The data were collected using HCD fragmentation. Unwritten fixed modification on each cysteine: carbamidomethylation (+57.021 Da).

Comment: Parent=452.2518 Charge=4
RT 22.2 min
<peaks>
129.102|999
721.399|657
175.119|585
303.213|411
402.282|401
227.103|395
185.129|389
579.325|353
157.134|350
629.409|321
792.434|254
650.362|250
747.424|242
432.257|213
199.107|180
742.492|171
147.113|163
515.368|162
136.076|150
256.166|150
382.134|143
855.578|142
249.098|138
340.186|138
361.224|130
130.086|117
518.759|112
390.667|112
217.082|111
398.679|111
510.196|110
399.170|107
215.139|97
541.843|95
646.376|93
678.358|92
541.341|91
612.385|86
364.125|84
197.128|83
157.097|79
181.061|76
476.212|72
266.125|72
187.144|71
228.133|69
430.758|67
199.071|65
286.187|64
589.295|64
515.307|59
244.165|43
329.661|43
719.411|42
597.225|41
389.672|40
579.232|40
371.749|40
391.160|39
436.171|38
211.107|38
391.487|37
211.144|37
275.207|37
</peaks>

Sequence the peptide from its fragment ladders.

Precursor (4+) at m/z 452.2518: neutral mass 1804.978 Da.

The y ladder begins at 19.018 (water plus a proton) and is read from the C-terminus:
y1 175.119: +156.101 = R
y2 303.213: +128.094 = K
y3 402.282: +99.069 = V
y4 515.368: +113.086 = L/I
y5 629.409: +114.041 = N
y6 742.492: +113.083 = L/I
y7 855.578: +113.086 = L/I
Taking the last y ion from MH+ leaves 950.41 = residues not identified by this step

b ions, from the N-terminus, starting at a proton (1.007):
b? 382.134: +381.127 = residues not identified by this step
b? 510.196: +128.062 = Q
b? 597.225: +87.029 = S

The complement of y 855.578 lies 354.19 from b 597.225: residues not identified by this step

Combined: [gap 381.127]QS[gap 354.19]LLNLVKR. These steps give only the mass of each gap. Each L may be isoleucine.

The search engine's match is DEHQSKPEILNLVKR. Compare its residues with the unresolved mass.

DEH weighs 381.128, for the gap of 381.127.
KPE weighs 354.190, for the gap of 354.19.
The peptide's calculated mass is 1804.980 Da.

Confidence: very strong
Peak annotations:
m/z 175.119: y1
m/z 303.213: y2
m/z 402.282: y3
m/z 515.368: y4
m/z 629.409: y5
m/z 742.492: y6
m/z 371.749: y6++
m/z 855.578: y7
m/z 541.341: y9++
m/z 361.224: y9+++
m/z 382.134: b3
m/z 510.196: b4
m/z 597.225: b5
m/z 476.212: b8++
m/z 589.295: b10++
m/z 286.187: y2-NH3
m/z 612.385: y5-NH3
m/z 364.125: b3-H2O
m/z 217.082: a2
m/z 340.186: int. PEI
m/z 541.843: y9++ 13C